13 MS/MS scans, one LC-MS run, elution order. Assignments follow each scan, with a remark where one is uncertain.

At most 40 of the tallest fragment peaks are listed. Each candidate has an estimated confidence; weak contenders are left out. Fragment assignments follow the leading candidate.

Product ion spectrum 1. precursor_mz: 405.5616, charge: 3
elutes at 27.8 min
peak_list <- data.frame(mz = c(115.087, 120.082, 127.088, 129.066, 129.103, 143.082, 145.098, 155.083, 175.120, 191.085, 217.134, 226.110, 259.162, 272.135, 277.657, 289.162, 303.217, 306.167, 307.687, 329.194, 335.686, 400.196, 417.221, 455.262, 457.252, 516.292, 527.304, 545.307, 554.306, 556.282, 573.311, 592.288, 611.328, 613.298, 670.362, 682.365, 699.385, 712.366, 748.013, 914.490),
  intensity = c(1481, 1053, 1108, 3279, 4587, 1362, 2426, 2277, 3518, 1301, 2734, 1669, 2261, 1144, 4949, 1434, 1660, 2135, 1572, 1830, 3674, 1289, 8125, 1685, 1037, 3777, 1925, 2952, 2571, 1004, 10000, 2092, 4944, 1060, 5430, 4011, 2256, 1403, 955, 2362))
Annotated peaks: 120.08 imm(F); 145.10 a2; 155.08 b2-H2O; 175.12 y1; 272.14 y2-NH3; 289.16 y2; 335.69 y6++; 400.20 y3-NH3; 417.22 y3; 516.29 y4; 527.30 b5-H2O; 545.31 b5; 556.28 y5-NH3; 573.31 y5; 670.36 y6; 682.37 b7-NH3; 699.39 b7; 914.49 y8
Candidate: TAKPFPGVQNR
Certainty: confident, 99%
Competing matches: none

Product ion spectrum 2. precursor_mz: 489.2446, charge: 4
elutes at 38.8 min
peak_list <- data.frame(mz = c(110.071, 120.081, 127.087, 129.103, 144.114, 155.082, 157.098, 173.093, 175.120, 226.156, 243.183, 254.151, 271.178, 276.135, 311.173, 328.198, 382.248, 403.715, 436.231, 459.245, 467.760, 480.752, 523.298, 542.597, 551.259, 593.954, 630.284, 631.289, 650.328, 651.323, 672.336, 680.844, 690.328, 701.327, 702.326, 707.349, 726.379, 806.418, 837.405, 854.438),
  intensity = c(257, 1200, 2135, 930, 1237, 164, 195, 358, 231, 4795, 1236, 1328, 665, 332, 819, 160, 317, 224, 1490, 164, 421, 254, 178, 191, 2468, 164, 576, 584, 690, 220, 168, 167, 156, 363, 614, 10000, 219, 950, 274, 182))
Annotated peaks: 110.07 imm(H); 129.10 y1-H2O; 173.09 a2; 726.38 y6; 837.41 y7-NH3; 854.44 y7
Candidate: AENRQEC(+57.02)LVQAEEHLK
Certainty: possible, 60%
Competing matches: other - possible, 40%

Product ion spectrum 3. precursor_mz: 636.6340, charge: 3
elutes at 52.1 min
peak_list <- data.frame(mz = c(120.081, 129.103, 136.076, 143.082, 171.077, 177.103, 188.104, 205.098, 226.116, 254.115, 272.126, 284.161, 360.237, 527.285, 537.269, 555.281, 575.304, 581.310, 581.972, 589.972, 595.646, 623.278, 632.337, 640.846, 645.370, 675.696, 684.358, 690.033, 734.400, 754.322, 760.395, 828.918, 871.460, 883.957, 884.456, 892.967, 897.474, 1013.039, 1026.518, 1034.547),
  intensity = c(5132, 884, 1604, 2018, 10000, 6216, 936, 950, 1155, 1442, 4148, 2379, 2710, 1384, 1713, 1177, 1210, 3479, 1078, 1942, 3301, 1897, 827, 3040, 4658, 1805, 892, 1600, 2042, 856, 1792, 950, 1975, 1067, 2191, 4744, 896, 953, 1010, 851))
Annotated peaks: 129.10 y1-H2O; 136.08 imm(Y); 623.28 b5; 734.40 y7; 754.32 b6; 897.47 y8; 1026.52 y9
Candidate: NHEELMQEYSTQLTGK
Certainty: probable, 90%
Competing matches: none

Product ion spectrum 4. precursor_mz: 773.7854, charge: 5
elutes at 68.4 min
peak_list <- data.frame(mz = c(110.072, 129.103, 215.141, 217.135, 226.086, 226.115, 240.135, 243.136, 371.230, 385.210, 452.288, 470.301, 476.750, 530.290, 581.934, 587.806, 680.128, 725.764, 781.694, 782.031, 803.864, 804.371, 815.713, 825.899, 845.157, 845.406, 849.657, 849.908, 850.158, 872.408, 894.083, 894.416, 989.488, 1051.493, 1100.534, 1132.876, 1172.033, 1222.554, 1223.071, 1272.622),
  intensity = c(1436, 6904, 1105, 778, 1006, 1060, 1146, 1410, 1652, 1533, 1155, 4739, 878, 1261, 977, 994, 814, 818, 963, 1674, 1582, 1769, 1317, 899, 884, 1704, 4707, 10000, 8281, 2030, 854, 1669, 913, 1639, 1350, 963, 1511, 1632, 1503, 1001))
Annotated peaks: 110.07 imm(H); 215.14 a2; 243.14 b2; 371.23 b3; 452.29 b4-H2O; 470.30 b4; 530.29 y9++; 581.93 y15+++; 587.81 y10++; 781.69 y21+++; 782.03 y21+++ iso1; 803.86 y14++; 804.37 y14++ iso1; 872.41 y15++; 894.08 y24+++; 894.42 y24+++ iso1; 1172.03 y21++; 1222.55 y22++; 1272.62 y11-NH3
Candidate: IEKVPFDAATLHVTPTMAAQHGMEDDGTGNKQIWR
Certainty: probable, 90%
Competing matches: none

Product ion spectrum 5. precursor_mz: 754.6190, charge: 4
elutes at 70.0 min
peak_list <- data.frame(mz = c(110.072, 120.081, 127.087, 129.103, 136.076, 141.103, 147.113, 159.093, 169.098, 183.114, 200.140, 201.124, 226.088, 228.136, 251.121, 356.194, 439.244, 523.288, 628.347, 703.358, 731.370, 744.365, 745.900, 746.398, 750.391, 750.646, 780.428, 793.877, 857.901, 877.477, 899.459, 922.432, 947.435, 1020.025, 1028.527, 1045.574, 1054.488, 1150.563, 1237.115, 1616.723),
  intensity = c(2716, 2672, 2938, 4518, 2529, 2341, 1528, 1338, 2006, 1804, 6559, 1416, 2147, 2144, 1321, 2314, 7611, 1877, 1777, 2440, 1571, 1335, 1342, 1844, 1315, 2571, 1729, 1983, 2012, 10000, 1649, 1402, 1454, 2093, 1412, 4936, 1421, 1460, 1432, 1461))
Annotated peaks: 120.08 imm(F); 129.10 y1-H2O; 136.08 imm(Y); 141.10 PA-CO internal; 147.11 y1; 159.09 imm(W); 169.10 PA internal; 183.11 VT-H2O internal; 200.14 a2; 201.12 VT internal; 228.14 b2; 356.19 b3; 439.24 y8++; 523.29 y10++; 731.37 y13++; 780.43 y7; 877.48 y8; 1045.57 y10
Candidate: NLQTSDSTMSSFRVTWEPAPGEVKGYK
Certainty: probable, 90%
Competing matches: none

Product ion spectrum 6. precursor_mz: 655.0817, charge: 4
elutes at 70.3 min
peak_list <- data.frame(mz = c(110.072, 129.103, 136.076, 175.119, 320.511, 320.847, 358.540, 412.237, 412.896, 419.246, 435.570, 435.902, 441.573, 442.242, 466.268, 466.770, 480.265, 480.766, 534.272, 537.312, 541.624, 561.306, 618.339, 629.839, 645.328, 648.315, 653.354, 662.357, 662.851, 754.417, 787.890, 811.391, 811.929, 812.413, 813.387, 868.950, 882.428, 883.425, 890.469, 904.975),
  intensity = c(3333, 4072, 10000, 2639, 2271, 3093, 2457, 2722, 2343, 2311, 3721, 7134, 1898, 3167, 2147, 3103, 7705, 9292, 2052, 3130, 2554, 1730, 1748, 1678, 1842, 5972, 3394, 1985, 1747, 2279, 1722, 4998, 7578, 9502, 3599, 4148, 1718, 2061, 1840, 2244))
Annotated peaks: 110.07 imm(H); 136.08 imm(Y); 175.12 y1; 320.51 b8+++; 419.25 y3; 441.57 b11+++; 480.27 b8++; 480.77 b8++ iso1; 534.27 y4; 618.34 b10++; 648.32 y5; 811.39 y6; 882.43 y7
Candidate: RRSEVPPHIYSIADNAYNDMLR
Certainty: probable, 90%
Competing matches: none

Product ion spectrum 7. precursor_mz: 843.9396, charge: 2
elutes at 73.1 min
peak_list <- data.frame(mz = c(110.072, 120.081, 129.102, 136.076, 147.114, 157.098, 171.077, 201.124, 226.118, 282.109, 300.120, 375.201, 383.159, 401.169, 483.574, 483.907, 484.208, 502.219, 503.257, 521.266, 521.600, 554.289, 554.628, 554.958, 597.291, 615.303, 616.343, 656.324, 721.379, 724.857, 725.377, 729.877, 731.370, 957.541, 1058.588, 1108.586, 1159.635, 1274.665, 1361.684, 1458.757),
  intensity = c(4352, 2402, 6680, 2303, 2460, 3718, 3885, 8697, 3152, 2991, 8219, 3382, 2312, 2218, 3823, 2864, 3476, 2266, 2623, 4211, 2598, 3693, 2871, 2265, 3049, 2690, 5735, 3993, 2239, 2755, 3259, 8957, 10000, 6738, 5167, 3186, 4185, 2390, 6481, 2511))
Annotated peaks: 129.10 y1-H2O; 147.11 y1; 201.12 a2; 282.11 PSD-H2O internal; 300.12 PSD internal; 375.20 y3; 401.17 PSDT internal; 502.22 PSDTT internal; 503.26 y4; 615.30 PSDTTL internal; 616.34 y5; 729.88 y13++; 731.37 y6; 957.54 y8; 1058.59 y9; 1159.64 y10; 1274.67 y11; 1361.68 y12; 1458.76 y13
Candidate: DLPSDTTLLDLQNNK
Certainty: confident, 99%
Competing matches: none

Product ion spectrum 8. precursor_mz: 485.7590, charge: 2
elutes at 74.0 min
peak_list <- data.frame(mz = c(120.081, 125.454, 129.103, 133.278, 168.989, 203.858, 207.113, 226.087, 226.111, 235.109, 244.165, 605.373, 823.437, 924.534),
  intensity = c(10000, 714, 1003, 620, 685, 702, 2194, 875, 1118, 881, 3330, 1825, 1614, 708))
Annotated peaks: 120.08 imm(F); 129.10 y1-H2O; 207.11 a2; 235.11 b2; 244.17 y2; 605.37 y5; 823.44 y7
Candidate: FSMFLTPK
Certainty: confident, 99%
Competing matches: none

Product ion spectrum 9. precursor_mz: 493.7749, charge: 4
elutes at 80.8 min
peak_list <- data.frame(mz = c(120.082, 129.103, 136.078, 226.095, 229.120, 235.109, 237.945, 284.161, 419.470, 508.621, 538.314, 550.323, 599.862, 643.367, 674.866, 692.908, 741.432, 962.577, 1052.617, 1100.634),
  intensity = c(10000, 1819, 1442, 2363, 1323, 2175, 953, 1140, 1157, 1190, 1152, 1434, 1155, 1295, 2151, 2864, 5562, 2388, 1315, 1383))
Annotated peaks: 120.08 imm(F); 229.12 b2; 284.16 PSV internal; 550.32 y9++; 599.86 y10++; 692.91 y12++; 741.43 y13++; 962.58 y8
Candidate: IDDFPSVVHSLAFQKIR
Certainty: probable, 90%
Competing matches: none

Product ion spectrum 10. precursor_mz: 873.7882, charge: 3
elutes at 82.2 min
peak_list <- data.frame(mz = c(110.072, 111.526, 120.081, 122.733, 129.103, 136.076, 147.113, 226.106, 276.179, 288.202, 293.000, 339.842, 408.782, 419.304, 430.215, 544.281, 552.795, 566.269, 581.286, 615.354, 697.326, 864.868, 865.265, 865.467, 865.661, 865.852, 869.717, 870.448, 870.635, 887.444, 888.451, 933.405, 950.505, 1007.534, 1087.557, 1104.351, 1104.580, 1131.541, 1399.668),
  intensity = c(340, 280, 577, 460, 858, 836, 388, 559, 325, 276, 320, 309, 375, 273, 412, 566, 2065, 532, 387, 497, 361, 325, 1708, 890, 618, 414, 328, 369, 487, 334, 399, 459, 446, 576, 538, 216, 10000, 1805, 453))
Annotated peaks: 136.08 imm(Y); 288.20 y2; 544.28 y10-NH3++; 552.80 y10++; 615.35 b6; 950.51 y8; 1007.53 y9; 1087.56 y10-NH3; 1104.58 y10; 1131.54 b12
Candidate: VVYGPVSGGADELATVPGNTNYAVLR
Certainty: possible, 60%
Competing matches: other - possible, 40%

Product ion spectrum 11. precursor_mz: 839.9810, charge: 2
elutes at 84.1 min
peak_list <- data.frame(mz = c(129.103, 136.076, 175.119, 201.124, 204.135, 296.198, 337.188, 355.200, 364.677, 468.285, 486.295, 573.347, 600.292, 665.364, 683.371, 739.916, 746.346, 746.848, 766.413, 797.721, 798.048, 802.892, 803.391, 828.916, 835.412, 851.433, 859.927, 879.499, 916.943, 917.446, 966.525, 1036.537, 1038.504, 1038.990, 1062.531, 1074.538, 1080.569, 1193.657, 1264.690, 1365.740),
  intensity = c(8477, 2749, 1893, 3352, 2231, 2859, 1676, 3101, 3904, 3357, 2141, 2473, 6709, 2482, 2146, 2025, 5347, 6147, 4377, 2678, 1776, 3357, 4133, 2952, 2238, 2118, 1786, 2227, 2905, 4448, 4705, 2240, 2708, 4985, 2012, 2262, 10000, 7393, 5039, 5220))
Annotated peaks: 129.10 y1-H2O; 201.12 b2; 204.14 y2; 296.20 b3-H2O; 468.29 b5-H2O; 486.30 b5; 665.36 y6; 683.37 y13++; 739.92 y14++; 766.41 y7; 879.50 y8; 966.53 y9; 1080.57 y10; 1193.66 y11; 1264.69 y12; 1365.74 y13
Candidate: LSITALNSLTGEFKGK
Certainty: confident, 99%
Competing matches: none

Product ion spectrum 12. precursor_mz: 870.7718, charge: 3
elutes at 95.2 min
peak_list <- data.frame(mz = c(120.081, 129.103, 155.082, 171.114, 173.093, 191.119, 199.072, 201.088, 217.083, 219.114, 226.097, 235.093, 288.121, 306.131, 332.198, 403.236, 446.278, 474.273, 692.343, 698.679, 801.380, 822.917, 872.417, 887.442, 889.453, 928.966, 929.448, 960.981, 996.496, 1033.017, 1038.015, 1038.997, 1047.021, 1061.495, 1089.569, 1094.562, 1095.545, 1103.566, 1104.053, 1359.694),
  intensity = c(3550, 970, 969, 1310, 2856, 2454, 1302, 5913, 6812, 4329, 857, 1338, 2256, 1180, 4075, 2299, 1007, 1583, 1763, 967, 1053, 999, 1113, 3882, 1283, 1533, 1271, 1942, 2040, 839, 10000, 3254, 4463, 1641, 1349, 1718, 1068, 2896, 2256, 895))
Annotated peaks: 120.08 imm(F); 155.08 AT-H2O internal; 171.11 IG internal; 173.09 AT internal; 191.12 a2; 201.09 AE internal; 217.08 y2-H2O; 219.11 b2; 235.09 y2; 288.12 y3-H2O; 306.13 y3; 332.20 b3; 403.24 b4; 446.28 a5; 474.27 b5; 822.92 b17++; 872.42 b9-NH3; 887.44 b18++; 889.45 b9; 929.45 b10-NH3; 960.98 b19++; 996.50 b20++; 1038.02 b21-H2O++; 1047.02 b21++; 1061.50 b11; 1094.56 b22-H2O++; 1095.55 y22-H2O++; 1103.57 b22++; 1359.69 b14
Candidate: AFLAAGDKDGDGKIGIDEFATLVAES
Certainty: confident, 99%
Competing matches: none

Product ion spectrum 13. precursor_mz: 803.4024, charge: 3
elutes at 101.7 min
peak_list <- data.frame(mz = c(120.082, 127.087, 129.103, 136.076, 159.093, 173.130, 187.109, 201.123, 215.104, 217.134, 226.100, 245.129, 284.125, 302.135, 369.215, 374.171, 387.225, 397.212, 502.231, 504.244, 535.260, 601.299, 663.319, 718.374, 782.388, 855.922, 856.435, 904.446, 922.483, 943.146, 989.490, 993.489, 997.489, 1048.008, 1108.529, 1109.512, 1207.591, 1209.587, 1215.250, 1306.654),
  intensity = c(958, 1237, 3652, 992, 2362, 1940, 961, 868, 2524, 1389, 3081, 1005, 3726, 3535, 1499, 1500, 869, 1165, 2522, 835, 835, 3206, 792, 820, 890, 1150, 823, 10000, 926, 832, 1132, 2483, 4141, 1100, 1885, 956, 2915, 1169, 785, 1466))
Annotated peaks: 120.08 imm(F); 129.10 y1-H2O; 159.09 imm(W); 173.13 SI-CO internal; 187.11 a2; 201.12 SI internal; 215.10 b2; 217.13 PF-CO internal; 245.13 PF internal; 284.13 b3-H2O; 302.14 b3; 374.17 PFE internal; 397.21 b4-H2O; 502.23 DSIW internal; 535.26 y4; 601.30 b5; 663.32 y5; 782.39 y13++; 855.92 y14++; 904.45 y15++; 993.49 y8; 997.49 y16++; 1108.53 y9; 1207.59 y10; 1306.65 y11
Candidate: VDSIWPFEQVVDAMKQMQEK
Certainty: probable, 90%
Competing matches: none

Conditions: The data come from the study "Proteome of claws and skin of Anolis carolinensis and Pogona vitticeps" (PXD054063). Organisms in this study: Anolis carolinensis and Pogona vitticeps. Conditions of this sample: material: back skin. Protein cleavage by trypsin. MS2 spectra: HCD, acquired on Orbitrap Exploris 480.